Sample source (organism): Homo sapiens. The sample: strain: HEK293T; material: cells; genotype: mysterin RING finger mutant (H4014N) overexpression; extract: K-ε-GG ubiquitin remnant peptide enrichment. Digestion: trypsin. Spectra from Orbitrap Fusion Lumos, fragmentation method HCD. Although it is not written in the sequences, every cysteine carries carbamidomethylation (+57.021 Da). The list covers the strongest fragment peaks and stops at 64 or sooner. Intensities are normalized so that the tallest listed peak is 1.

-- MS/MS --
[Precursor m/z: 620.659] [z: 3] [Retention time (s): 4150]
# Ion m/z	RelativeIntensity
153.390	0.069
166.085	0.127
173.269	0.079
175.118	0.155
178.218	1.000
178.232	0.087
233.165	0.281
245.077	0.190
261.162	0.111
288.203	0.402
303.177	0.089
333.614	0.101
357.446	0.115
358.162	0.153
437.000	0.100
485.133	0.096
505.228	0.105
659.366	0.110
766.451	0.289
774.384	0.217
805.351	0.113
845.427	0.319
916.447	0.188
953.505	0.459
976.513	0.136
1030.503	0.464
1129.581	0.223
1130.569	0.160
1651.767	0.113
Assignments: y1 +R at 175.118 | y2 +Q at 303.177 | y4 +NK[GG] at 659.366 | y5 +D at 774.384 | y6 +A at 845.427 | y7 +A at 916.447 | y8 +N at 1030.503 | y9 +V at 1129.581 | b2 +IF at 261.162 | b4 +DE at 505.228 | a2 at 233.165 | int. DEI at 358.162
Assignment: IFDEILVNAADNK[GG]QR
Conf.: secure, 99%
Other contenders: none
Mods: a diglycine remnant of ubiquitin on K13
Formula: C80H130N24O27
Calculated mass: 1858.9537 Da
Backbone bonds with an ion: 10 of 14
Neutral mass: 1858.955 Da
Residues whose order the peaks leave open: I1-F2, D3-E4, N12-K13